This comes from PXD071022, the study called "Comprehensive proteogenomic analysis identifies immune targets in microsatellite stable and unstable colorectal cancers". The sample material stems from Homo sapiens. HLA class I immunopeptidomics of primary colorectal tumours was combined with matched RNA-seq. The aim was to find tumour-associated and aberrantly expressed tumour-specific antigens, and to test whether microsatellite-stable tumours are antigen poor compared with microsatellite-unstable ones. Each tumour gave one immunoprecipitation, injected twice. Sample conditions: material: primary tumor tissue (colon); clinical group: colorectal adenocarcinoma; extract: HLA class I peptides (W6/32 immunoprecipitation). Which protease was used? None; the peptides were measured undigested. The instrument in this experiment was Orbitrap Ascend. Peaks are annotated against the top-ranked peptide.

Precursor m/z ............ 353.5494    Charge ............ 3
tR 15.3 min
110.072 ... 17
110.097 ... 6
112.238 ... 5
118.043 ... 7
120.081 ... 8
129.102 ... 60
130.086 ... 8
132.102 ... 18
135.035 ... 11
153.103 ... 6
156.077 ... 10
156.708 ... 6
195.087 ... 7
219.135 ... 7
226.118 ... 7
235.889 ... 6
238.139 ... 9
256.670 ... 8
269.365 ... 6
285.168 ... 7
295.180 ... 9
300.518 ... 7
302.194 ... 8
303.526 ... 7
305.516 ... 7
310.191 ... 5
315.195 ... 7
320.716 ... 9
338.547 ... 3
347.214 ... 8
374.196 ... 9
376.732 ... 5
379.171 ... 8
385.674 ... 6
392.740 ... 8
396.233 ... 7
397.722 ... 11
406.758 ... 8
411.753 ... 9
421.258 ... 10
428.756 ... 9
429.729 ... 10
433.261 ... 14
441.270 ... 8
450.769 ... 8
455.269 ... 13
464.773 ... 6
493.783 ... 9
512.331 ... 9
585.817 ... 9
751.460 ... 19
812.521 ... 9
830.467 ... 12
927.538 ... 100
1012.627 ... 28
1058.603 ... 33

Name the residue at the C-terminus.
That is leucine or isoleucine (L/I).

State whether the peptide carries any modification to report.
Nope.

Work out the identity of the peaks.
132.102 is y(1) +L, 219.135 is y(2) +S, 285.168 is b(2) +RQ, 512.331 is b(4) +KV, 256.670 is b(4)^2, 320.716 is b(5)^2 +K, 927.538 is b(8) +EAS, 396.233 is b(3)-NH3, 751.460 is b(6)-H2O, 411.753 is b(7)-H2O^2, 455.269 is b(8)-H2O^2

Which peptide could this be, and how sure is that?
RQKVKEASL
Estimated confidence: 0.98

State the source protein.
DNA polymerase eta (POLH, Q9Y253), residues 490 to 498.